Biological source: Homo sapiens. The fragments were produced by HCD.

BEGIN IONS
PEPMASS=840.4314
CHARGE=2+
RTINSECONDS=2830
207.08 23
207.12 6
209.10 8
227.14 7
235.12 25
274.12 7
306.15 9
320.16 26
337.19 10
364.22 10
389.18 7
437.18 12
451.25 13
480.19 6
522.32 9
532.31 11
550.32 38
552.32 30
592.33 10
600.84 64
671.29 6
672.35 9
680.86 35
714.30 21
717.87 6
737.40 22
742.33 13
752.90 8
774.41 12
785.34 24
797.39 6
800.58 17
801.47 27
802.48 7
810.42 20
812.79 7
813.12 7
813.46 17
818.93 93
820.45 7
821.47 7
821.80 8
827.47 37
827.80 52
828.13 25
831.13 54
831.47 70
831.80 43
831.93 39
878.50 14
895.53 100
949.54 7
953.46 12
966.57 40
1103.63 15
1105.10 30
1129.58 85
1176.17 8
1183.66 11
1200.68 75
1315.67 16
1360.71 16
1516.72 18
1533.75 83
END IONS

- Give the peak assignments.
  * 895.53 = y8
* 966.57 = y9
* 1103.63 = y10
* 552.32 = y10(2+)
* 1200.68 = y11
* 600.84 = y11(2+)
* 1360.71 = y12
* 680.86 = y12(2+)
* 737.40 = y13(2+)
* 207.08 = b1
* 320.16 = b2
* 480.19 = b3
* 714.30 = b5
* 785.34 = b6
* 717.87 = b12(2+)
* 774.41 = b13(2+)
* 878.50 = y8-NH3
* 949.54 = y9-NH3
* 1183.66 = y11-NH3
* 592.33 = y11-NH3(2+)
* 1315.67 = b11-H2O
* 831.93 = precursor-NH3(2+)
* 306.15 = internal PHA

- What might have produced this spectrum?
  [Carbamyl]-YIC[Carbamidomethyl]PHAPVRPVTLN (strong, 90%)

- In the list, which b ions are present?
  b1, b2, b3, b5, b6, b12 and b13.

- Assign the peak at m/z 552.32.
  m/z 552.32 is identified as y10(2+), representing the last 10 residues (HAPVRPVTLN), charge 2+.